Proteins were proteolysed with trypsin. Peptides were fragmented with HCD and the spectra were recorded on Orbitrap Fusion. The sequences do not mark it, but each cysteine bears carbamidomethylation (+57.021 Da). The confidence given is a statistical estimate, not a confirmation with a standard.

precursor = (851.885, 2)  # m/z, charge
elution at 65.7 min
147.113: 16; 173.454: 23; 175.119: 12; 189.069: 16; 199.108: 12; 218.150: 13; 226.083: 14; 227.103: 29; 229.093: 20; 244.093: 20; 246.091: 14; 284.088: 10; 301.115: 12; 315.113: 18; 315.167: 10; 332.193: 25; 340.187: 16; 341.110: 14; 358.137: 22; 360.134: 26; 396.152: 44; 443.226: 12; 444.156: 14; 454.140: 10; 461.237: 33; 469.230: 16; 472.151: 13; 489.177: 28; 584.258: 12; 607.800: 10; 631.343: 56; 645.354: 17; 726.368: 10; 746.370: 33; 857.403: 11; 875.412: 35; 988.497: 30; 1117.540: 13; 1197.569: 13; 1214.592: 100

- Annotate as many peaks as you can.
  y1 +K = 147.11; y2 +A = 218.15; y3 +N = 332.19; y4 +E = 461.24; y6 +GI = 631.34; y7 +D = 746.37; y8 +E = 875.41; y9 +L = 988.50; y10 +E = 1117.54; y11 +P = 1214.59; y11++ = 607.80; b2 +MG = 189.07; b3 +G = 246.09; b4 +N = 360.13; b5 +E = 489.18; y3-NH3 = 315.17; y4-H2O = 443.23; y8-H2O = 857.40; y11-NH3 = 1197.57; b5-NH3 = 472.15; int. EP-CO = 199.11; int. NE-H2O = 226.08; int. EP = 227.10; int. GGN = 229.09; int. NE = 244.09; int. GNE = 301.12; int. PEL = 340.19; int. GGNE = 358.14; int. EPEL = 469.23; int. PELED = 584.26

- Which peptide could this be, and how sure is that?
  MGGNEPELEDGIENAK (0.99)

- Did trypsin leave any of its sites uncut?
  Missed cleavages: none.

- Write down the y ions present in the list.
  y1, y2, y3, y4, y6, y7, y8, y9, y10 and y11.

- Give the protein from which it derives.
  Putative NADH oxidase (HMPREF0397_0612, D5RBM7), residues 196 to 211.